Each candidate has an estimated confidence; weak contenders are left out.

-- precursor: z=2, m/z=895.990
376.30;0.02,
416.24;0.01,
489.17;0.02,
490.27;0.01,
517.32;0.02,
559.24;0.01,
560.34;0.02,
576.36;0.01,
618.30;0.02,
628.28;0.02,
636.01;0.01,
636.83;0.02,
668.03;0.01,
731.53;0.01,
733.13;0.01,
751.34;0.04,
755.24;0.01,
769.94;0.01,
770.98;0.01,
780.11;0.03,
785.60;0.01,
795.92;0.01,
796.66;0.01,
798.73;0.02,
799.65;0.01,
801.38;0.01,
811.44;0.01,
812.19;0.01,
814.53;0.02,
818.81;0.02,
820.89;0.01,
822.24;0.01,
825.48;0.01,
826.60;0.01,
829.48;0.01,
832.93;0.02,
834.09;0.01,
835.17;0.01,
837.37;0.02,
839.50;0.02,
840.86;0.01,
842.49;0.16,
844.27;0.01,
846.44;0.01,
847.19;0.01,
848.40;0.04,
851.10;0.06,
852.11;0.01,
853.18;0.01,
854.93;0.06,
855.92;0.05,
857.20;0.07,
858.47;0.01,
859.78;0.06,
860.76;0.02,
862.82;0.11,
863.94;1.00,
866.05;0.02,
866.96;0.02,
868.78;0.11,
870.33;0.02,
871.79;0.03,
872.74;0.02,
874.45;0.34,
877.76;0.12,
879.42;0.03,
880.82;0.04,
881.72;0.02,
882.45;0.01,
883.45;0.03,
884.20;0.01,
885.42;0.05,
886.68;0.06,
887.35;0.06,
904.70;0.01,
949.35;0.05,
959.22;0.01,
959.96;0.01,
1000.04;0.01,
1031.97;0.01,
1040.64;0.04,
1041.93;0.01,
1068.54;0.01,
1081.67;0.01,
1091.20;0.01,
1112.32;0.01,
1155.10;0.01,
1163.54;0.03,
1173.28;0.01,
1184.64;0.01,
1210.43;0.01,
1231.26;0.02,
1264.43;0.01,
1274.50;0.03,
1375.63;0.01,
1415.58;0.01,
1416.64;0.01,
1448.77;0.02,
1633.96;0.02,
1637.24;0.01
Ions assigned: 376.30 y1; 842.49 b6; 949.35 y6; 1274.50 y9
Interpretation: (tmt)-GETPLDM(ox)ALQNK(tmt) - 0.90
Formula: C71[13C]8H133N17[15N]2O25S
Explained intensity: 7%
Backbone bonds with an ion: 3 of 11
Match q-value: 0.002
Protein: Palmitoyltransferase ZDHHC13 (ZDHHC13, Q8IUH4)
Residues: 250-261
Precursor neutral mass: 1789.965 Da
Order not fixed by the main ion series: G1-T3, P4-D6, M7-N11

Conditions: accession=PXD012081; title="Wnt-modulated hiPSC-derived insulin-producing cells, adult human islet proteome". This sample is of Homo sapiens origin. Proteins were cut into peptides with trypsin. The instrument in this experiment was Orbitrap Fusion; ions were fragmented by CID. Fragments were measured at unit resolution, so match them within 0.5 m/z.